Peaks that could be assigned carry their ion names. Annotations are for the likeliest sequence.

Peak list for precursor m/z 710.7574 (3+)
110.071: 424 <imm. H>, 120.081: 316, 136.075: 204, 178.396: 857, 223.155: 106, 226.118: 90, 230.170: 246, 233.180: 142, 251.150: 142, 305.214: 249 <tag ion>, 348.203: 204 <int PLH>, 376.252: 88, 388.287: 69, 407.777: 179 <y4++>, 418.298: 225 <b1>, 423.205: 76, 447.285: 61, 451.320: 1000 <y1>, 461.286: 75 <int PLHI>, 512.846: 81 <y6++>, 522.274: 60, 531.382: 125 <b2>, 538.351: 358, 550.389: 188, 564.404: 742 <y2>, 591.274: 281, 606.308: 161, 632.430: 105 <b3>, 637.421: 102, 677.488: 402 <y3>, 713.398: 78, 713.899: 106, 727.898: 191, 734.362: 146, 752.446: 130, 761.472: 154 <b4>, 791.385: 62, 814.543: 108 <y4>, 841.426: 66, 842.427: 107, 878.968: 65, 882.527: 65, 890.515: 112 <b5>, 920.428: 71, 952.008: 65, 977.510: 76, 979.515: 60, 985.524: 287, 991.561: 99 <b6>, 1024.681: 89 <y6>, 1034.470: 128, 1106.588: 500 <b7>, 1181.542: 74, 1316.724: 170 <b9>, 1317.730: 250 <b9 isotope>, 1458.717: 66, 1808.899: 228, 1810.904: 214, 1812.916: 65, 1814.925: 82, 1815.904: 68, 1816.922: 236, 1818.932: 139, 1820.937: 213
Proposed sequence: (tmtpro)-LITEETDPLHIIK(tmtpro)
Match probability: 99%
Alternative assignments: none close
Mods: a TMTpro tag on the N-terminus and a TMTpro tag on K13
Chemical formula: C85[13C]14H166N18[15N]4O28
Theoretical neutral mass: 2129.2593 Da
Explained intensity: 44%
Bond coverage: 11 of 12
Protein match: tRNA-dihydrouridine(20a/20b) synthase [NAD(P)+] (DUS4, Q06063)
Location: 18-30
Organism: Saccharomyces cerevisiae

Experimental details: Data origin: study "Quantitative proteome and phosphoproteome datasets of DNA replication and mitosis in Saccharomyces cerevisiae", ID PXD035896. The sample was sourced from Saccharomyces cerevisiae. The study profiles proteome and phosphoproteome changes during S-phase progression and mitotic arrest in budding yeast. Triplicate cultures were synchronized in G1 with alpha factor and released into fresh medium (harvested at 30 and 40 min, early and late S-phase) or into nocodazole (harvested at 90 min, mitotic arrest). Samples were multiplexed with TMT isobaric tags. Sample details: strain: W303; material: cells; genotype: wild type; medium: YEPD (yeast extract, peptone, glucose); method: TMT isobaric labelling. Enzymatic digestion was performed using trypsin. Fragmentation by HCD.